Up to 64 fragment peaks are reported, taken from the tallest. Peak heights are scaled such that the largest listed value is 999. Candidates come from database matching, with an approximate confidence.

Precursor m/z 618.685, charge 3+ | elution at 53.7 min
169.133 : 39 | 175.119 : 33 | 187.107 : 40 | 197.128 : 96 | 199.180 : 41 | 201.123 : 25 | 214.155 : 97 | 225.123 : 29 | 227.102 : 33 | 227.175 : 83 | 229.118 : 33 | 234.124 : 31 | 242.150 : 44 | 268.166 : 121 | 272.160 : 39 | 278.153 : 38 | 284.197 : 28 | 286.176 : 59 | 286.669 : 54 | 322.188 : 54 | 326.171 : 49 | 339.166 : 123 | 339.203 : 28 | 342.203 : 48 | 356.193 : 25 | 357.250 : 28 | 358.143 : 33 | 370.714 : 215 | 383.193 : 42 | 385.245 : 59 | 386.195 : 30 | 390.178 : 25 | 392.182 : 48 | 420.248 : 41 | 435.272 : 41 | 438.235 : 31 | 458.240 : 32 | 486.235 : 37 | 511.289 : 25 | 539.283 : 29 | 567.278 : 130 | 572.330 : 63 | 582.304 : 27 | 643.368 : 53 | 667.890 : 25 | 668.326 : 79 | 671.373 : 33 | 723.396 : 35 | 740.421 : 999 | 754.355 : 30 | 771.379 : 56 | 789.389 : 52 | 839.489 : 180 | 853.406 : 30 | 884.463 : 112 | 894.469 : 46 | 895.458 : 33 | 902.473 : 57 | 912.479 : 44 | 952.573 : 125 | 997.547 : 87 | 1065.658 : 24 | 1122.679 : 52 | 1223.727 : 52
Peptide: QLNFQTGLLVPAHIFR, near certain, 99%
Modified residues: none
Chemical formula: C87H136N24O21
From protein: Fibulin-2 (FBLN2, P98095)
Position in protein: 1090-1105
Observed mass: 1853.033 Da
Peptide ends: one end was not made by the enzyme
Residues the ladder does not order: Q1-L2, F4-Q5
Labelled peaks:
ion	m/z
internal-VP-CO	169.133
y1+	175.119
internal-VP	197.128
internal-LL-CO	199.180
a2+	214.155
b2-NH3+	225.123
internal-LL	227.175
b2+	242.150
internal-VPA	268.166
internal-TGL	272.160
y4-NH3++	278.153
internal-GLL	284.197
y4++	286.669
y2+	322.188
b3-NH3+	339.166
b3+	356.193
y6++	370.714
internal-TGLL	385.245
internal-NFQ	390.178
y7++	420.248
y3+	435.272
b4-NH3+	486.235
y4+	572.330
y5+	643.368
y6-NH3+	723.396
y6+	740.421
b7-H2O+	771.379
b7+	789.389
y7+	839.489
b8-H2O+	884.463
b8+	902.473
y8+	952.573
b9-H2O+	997.547
y9+	1065.658
y10+	1122.679
y11+	1223.727

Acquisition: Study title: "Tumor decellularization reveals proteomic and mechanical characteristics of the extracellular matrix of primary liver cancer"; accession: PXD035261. Taxonomy: Homo sapiens. Proteins were cut into peptides with trypsin. Mass spectrometer: Orbitrap Fusion Lumos. Fragmentation method: HCD.